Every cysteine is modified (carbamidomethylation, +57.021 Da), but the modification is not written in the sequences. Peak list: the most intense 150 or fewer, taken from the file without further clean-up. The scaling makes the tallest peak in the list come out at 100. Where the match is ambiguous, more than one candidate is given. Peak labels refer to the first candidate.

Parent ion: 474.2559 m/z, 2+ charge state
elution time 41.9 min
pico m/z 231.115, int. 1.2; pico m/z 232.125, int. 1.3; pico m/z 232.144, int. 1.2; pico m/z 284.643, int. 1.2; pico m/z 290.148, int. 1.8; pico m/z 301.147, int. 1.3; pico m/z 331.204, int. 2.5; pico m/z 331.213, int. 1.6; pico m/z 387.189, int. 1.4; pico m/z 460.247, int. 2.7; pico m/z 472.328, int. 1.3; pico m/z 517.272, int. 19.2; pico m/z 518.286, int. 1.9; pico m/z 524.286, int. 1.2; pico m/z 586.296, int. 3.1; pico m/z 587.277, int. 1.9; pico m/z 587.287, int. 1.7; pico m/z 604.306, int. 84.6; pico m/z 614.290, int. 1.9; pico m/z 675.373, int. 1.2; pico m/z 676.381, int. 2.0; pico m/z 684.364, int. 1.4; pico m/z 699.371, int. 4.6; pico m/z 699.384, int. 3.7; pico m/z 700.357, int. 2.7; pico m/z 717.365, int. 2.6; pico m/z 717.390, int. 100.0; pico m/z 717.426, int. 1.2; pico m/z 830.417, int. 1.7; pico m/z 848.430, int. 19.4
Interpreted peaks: 231.115 (b2), 232.144 (y2), 331.213 (y3), 387.189 (int. LSGE), 460.247 (y4), 517.272 (y5), 586.296 (y6-H2O), 587.277 (y6-NH3), 604.306 (y6), 699.384 (y7-H2O), 700.357 (y7-NH3), 717.390 (y7), 830.417 (y8-H2O), 848.430 (y8)
Rank 1: VMLSGEVGR
Estimated confidence: 0.99
Modified residues: none; Bonds covered: 7 of 8; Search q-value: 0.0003; Measured neutral mass: 946.497 Da; Order not shown by the fragments: G8-R9

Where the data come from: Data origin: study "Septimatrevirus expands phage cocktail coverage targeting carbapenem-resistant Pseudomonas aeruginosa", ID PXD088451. The sample was digested using trypsin. The data come from timsTOF HT.